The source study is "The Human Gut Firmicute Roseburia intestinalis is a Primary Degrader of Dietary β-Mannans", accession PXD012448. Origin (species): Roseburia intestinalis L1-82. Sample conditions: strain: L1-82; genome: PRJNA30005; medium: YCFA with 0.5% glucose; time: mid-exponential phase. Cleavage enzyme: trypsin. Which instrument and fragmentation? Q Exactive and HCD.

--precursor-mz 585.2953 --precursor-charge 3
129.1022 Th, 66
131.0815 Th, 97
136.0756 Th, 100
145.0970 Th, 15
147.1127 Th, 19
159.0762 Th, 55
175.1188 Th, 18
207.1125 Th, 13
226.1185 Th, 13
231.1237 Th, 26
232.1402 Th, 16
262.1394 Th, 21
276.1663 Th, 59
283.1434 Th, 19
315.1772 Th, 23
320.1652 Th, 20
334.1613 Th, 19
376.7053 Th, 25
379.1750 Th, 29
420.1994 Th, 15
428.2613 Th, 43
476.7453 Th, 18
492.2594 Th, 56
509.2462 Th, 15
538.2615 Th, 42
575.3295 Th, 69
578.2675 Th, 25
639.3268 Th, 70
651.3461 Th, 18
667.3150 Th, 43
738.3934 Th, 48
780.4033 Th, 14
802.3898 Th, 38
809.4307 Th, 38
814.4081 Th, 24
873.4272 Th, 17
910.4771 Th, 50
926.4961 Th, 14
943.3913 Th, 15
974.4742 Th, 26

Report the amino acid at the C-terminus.
Arginine (R).

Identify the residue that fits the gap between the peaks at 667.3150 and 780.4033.
The residue mass of leucine or isoleucine (L/I) is 113.0841, which matches the gap of 113.0883.

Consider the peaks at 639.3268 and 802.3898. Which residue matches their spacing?
The step is 163.0630; tyrosine (Y) has residue mass 163.0633 and matches it.

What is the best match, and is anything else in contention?
SADGKHAITAYFIM(+15.99)GR
Probability: 0.99

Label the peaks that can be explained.
a2+ at 131.0815 | immonium Y at 136.0756 | b2+ at 159.0762 | y1+ at 175.1188 | y2+ at 232.1402 | y3-CH4SO+ at 315.1772 | y5++ at 320.1652 | b7++ at 334.1613 | y3+ at 379.1750 | y4-CH4SO+ at 428.2613 | b10++ at 476.7453 | y4+ at 492.2594 | y5-CH4SO+ at 575.3295 | b6-H2O+ at 578.2675 | y5+ at 639.3268 | b7+ at 667.3150 | y6-CH4SO+ at 738.3934 | b8+ at 780.4033 | y6+ at 802.3898 | y7-CH4SO+ at 809.4307 | y7+ at 873.4272 | y8-CH4SO+ at 910.4771 | y8+ at 974.4742

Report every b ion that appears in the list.
b2, b7, b8 and b10.

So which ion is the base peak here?
The peak at m/z 136.0756 comes from immonium Y, that is, the immonium ion of tyrosine.